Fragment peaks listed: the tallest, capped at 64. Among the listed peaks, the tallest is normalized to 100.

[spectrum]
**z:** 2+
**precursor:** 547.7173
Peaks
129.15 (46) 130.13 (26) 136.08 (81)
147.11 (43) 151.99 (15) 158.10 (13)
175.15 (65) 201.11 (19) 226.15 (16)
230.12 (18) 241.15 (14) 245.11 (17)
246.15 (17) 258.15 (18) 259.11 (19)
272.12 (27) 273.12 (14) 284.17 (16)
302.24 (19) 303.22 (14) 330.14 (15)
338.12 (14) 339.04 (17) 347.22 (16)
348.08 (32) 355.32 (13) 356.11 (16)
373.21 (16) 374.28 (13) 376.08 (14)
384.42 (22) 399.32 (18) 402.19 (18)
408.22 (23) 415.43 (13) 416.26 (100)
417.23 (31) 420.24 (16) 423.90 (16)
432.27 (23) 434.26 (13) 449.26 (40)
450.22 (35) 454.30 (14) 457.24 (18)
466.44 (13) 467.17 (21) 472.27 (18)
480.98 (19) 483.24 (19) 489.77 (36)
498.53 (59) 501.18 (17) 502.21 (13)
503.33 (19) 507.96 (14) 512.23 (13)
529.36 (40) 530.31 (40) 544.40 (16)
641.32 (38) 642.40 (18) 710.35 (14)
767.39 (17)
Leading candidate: DNGS(ph)PQPGSR
Match confidence: 0.99
Formula: C39H64N15O20P | Intensity explained: 30% | Bonds covered: 5 of 9 | Organism: Mus musculus | Order not fixed by the main ion series: D1-N2, G3-S4, P7-S9
Matched peaks: [(158.10, "y1-NH3"), (175.15, "y1"), (230.12, "b2"), (245.11, "y2-NH3"), (259.11, "a3"), (356.11, "b4-H3PO4"), (416.26, "y4"), (417.23, "y4 isotope"), (454.30, "b4"), (498.53, "parent-H3PO4++"), (544.40, "y5"), (641.32, "y6"), (642.40, "y6 isotope"), (710.35, "y7-H3PO4"), (767.39, "y8-H3PO4")]

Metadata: The analysed material came from Mus musculus. Mass spectrometer used: Orbitrap Fusion Lumos. Fragment tolerance: 0.5 m/z.